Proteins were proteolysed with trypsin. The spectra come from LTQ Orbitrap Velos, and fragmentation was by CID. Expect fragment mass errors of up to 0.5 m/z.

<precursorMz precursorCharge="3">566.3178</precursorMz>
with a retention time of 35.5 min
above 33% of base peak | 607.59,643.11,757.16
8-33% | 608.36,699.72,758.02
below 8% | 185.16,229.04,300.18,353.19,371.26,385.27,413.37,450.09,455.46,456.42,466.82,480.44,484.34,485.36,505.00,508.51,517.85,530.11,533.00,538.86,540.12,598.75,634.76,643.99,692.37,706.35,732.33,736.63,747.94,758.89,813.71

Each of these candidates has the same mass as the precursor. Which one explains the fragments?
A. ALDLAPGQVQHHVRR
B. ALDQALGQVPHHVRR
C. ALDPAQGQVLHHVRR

Answer: A
Number of matched b and y ions: 12 for A, 7 for B and 7 for C.

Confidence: 99%
Fragment matches: 607.59 y10(2+) | 757.16 y13(2+) | 643.11 y11(2+) | 699.72 y12(2+) | 484.34 b5 | 300.18 b3 | 385.27 a4 | 505.00 y13(3+) | 485.36 b5 13C